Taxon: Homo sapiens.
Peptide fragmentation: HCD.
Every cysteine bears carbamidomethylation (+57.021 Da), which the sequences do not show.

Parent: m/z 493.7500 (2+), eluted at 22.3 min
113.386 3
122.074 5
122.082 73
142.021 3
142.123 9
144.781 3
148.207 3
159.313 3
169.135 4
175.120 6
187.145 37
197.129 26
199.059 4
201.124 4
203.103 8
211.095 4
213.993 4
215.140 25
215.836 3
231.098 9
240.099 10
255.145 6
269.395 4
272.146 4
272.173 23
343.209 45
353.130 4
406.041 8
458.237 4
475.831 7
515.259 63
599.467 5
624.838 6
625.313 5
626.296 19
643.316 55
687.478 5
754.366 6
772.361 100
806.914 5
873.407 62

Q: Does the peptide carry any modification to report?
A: Negative.

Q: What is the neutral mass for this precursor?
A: 985.485 Da, which is the difference m/z − 1.00728 multiplied by 2.

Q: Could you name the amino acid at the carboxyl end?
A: Arginine, written R.

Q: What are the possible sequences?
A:
  ITEQGDAPR [99%]

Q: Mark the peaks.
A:
* 175.120 = y1
* 272.173 = y2
* 343.209 = y3
* 458.237 = y4
* 515.259 = y5
* 643.316 = y6
* 772.361 = y7
* 873.407 = y8
* 215.140 = b2
* 255.145 = y2-NH3
* 625.313 = y6-H2O
* 626.296 = y6-NH3
* 197.129 = b2-H2O
* 187.145 = a2
* 203.103 = internal TE-CO
* 231.098 = internal TE

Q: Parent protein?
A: Gem-associated protein 6 (GEMIN6, Q8WXD5), residues 117 to 125.

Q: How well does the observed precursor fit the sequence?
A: Calculation gives m/z 493.7487, hence an error of +2.6 ppm.

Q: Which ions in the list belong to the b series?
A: b2.